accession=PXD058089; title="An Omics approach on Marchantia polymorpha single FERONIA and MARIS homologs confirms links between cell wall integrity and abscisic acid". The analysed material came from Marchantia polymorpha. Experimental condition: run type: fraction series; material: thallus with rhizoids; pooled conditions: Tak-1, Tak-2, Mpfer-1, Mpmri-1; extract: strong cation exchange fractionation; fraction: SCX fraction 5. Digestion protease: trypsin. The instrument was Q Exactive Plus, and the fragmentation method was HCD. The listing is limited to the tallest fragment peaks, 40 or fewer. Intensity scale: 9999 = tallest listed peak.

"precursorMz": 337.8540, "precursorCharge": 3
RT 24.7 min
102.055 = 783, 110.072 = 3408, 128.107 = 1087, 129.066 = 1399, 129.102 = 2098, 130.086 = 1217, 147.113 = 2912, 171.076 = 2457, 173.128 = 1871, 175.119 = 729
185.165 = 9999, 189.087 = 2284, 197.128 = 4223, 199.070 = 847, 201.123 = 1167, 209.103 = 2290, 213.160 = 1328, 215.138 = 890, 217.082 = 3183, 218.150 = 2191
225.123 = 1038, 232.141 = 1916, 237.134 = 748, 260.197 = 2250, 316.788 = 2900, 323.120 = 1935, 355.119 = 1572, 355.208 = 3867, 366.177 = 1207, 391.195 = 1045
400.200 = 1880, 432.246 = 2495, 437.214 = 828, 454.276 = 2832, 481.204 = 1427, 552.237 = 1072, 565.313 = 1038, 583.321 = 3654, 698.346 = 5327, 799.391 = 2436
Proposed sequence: LVTDEVHAK 0.99
Mods: none
Calculated monoisotopic mass: 1010.5397 Da
Error: +0.5 ppm
Bond coverage: 7 of 8
Taxon: Marchantia polymorpha
Precursor neutral mass: 1010.540 Da
Order taken from the database: L1-V2
Peak identities: y1 at 147.11; y2 at 218.15; y3 at 355.21; y4 at 454.28; y5 at 583.32; y6 at 698.35; y7 at 799.39; y7^2+ at 400.20; b2 at 213.16; y1-H2O at 129.10; y1-NH3 at 130.09; y2-NH3 at 201.12; y5-H2O at 565.31; y7-H2O^2+ at 391.20; a2 at 185.17; internal TD-CO at 189.09; internal TD-H2O at 199.07; internal HA at 209.10; internal TD at 217.08; internal VH at 237.13; internal EVH at 366.18; internal EVHA at 437.21; internal DEVH at 481.20; Imm-E at 102.06; Imm-H at 110.07